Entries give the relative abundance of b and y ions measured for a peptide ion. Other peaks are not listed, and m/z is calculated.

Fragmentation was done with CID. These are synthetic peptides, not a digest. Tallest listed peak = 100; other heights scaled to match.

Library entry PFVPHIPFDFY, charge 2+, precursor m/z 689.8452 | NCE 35
    1281.630	3 = y10
    1197.609	12 = b10
    1134.562	23 = y9
    1050.541	39 = b9
    1035.493	74 = y8
    938.441	5 = y7
    935.514	11 = b8
    801.382	17 = y6
    788.445	5 = b7
    641.319	2 = y10++
    599.308	100 = b10++
    591.245	6 = y4
    578.309	52 = b5
    567.785	3 = y9++
    525.774	44 = b9++
    518.250	3 = y8++
    469.724	3 = y7++
    468.261	6 = b8++
    444.177	7 = y3
    441.250	4 = b4
    394.726	11 = b7++
    344.197	32 = b3
    329.150	26 = y2
    245.128	46 = b2

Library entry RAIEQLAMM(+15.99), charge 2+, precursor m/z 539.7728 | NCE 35
    913.492	89 = b8
    851.400	1 = y7
    782.452	100 = b7
    738.316	8 = y6
    711.415	52 = b6
    609.273	7 = y5
    598.331	20 = b5
    481.215	17 = y4
    470.272	10 = b4
    457.250	25 = b8++
    391.730	7 = b7++
    368.131	37 = y3
    356.211	3 = b6++
    341.230	9 = b3
    297.094	73 = y2
    166.053	29 = y1

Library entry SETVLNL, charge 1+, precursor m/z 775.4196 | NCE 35
    644.325	94 = b6
    559.345	26 = y5
    530.282	100 = b5
    458.297	11 = y4
    417.198	28 = b4
    359.229	21 = y3
    318.130	9 = b3
    246.145	2 = y2

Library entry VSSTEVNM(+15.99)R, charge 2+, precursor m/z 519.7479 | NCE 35
    939.420	13 = y8
    864.377	8 = b8
    852.388	69 = y7
    765.356	29 = y6
    717.341	4 = b7
    664.308	46 = y5
    603.298	23 = b6
    535.266	100 = y4
    504.230	40 = b5
    470.214	38 = y8++
    436.197	94 = y3
    426.698	96 = y7++
    383.182	4 = y6++
    375.187	6 = b4
    332.658	6 = y5++
    322.154	12 = y2
    274.140	4 = b3
    187.108	25 = b2
    175.119	8 = y1

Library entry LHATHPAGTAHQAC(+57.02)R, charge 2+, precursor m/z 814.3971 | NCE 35
    1377.644	9 = y13
    1306.607	10 = y12
    1293.645	2 = b13
    1222.608	6 = b12
    1205.559	13 = y11
    1094.549	3 = b11
    1068.500	100 = y10
    971.448	4 = y9
    900.410	7 = y8
    886.453	2 = b9
    843.389	1 = y7
    785.405	2 = b8
    757.855	1 = y14++
    742.341	8 = y6
    728.384	2 = b7
    727.341	1 = b14++
    689.326	10 = y13++
    671.304	6 = y5
    653.807	2 = y12++
    611.807	1 = b12++
    603.283	3 = y11++
    560.294	19 = b5
    534.245	8 = y4
    423.235	5 = b4
    406.187	2 = y3
    335.150	1 = y2
    322.187	7 = b3
    251.150	4 = b2